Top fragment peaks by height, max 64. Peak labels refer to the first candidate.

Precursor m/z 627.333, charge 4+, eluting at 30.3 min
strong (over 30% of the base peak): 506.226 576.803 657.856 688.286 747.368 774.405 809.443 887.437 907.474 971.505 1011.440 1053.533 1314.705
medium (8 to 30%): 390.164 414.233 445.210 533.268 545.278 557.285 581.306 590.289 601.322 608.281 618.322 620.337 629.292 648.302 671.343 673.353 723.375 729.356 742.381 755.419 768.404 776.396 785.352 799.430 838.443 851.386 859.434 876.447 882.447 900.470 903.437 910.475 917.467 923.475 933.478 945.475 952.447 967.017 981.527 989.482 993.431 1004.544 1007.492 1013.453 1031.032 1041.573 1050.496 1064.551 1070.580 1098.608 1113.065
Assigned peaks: 671.343 -> y_5; 799.430 -> y_6; 900.470 -> y_7; 971.505 -> y_8; 1070.580 -> y_9; 1314.705 -> y_11; 657.856 -> y_11^2; 723.375 -> y_12^2; 1031.032 -> y_18^2; 774.405 -> y_20^3; 933.478 -> b_9; 768.404 -> b_14^2; 390.164 -> PYE internal
Match: GKPYEGSITKMPFVATKYYKPT - fairly high, 90%
Share of listed intensity explained: 26%
Bond coverage: 10 of 21
Observed mass: 2505.303 Da

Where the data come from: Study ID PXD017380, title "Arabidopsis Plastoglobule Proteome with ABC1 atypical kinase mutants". Derived from Arabidopsis thaliana. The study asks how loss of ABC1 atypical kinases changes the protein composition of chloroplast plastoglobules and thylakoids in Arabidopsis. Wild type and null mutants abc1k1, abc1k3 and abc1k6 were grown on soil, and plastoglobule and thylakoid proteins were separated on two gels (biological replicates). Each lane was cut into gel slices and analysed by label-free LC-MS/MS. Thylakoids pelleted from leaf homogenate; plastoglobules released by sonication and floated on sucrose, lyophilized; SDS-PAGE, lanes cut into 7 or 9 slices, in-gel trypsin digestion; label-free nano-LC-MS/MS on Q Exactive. Sample conditions: strain: Col-0; time: 2.5 weeks growth; medium: soil, 16 hour photoperiod. Digestion of the proteins employed trypsin. Source instrument: Q Exactive.